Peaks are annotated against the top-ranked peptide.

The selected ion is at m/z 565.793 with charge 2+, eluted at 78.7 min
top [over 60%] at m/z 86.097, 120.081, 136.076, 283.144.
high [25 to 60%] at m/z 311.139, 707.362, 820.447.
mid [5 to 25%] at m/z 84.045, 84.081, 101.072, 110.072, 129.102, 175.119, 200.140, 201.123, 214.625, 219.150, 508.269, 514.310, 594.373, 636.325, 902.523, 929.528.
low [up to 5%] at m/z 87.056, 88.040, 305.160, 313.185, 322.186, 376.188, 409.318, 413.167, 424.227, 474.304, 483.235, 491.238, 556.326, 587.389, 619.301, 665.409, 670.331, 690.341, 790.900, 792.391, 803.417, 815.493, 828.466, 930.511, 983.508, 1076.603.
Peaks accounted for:
y1	175.119
y2	322.186
y3	508.269
y4	636.325
y5	707.362
y6	820.447
y7	983.508
b2	311.139
b3	424.227
y2-NH3	305.160
y3-NH3	491.238
y4-NH3	619.301
y5-NH3	690.341
y6-NH3	803.417
a2	283.144
internal IAQ	313.185
imm Q-NH3	84.045
imm L/I	86.097
imm Q	101.072
imm F	120.081
imm Y	136.076
Proposed peptide: FYIAQWFR - almost certain, 99%
Modified residues: none; Chemical formula: C58H75N13O11; Intensity explained: 76%; Backbone bonds with an ion: 7 of 7; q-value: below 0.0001; Taxon: Mus musculus; Order not fixed by the main ion series: none

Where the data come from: Taxon: Mus musculus. Sample details: material: nuclear extract; extract: GFP-trap immunoprecipitate. The enzyme used for digestion was trypsin. Which instrument and fragmentation? Q Exactive HF-X and HCD.